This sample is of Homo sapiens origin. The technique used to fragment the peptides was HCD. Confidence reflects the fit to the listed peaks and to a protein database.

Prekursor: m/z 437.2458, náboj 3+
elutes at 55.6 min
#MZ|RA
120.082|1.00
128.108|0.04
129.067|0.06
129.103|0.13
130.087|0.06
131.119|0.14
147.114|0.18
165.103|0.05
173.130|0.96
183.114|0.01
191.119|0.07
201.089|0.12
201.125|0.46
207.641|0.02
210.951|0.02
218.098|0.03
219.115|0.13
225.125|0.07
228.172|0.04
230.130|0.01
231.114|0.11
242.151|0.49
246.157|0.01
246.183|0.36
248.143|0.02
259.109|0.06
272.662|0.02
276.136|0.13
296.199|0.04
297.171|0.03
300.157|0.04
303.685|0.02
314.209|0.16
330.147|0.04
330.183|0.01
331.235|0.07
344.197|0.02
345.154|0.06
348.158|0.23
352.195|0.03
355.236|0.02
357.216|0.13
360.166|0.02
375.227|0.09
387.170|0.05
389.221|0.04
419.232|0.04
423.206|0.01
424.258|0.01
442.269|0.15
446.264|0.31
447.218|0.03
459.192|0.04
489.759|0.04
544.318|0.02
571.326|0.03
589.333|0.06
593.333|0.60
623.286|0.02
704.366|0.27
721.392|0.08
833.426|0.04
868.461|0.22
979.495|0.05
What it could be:
1. SILQFQFAEVK | 0.99
PTMs: none; Mass error: +5.9 ppm; Explained intensity: 87%; Cleavages seen: 9 of 10; Organism: Homo sapiens; Order not fixed by the main ion series: S1-I2
Explained peaks:
- imm. F, 120.082
- y1-H2O, 129.103
- y1-NH3, 130.087
- y1, 147.114
- a2, 173.130
- b2-H2O, 183.114
- int. FA-CO, 191.119
- int. AE, 201.089
- b2, 201.125
- int. FA, 219.115
- y2-H2O, 228.172
- int. LQ, 242.151
- y2, 246.183
- int. QF-CO, 248.143
- int. QF, 276.136
- b3-H2O, 296.199
- y5++, 297.171
- int. AEV, 300.157
- b3, 314.209
- int. FAE-H2O, 330.147
- int. FAE, 348.158
- y6-H2O++, 352.195
- int. ILQ, 355.236
- y3-H2O, 357.216
- y3, 375.227
- int. LQF, 389.221
- int. FQF, 423.206
- b4-H2O, 424.258
- b4, 442.269
- y4, 446.264
- y8-H2O++, 489.759
- b5-H2O, 571.326
- b5, 589.333
- y5, 593.333
- y6-NH3, 704.366
- y6, 721.392
- y7, 868.461
- y8-NH3, 979.495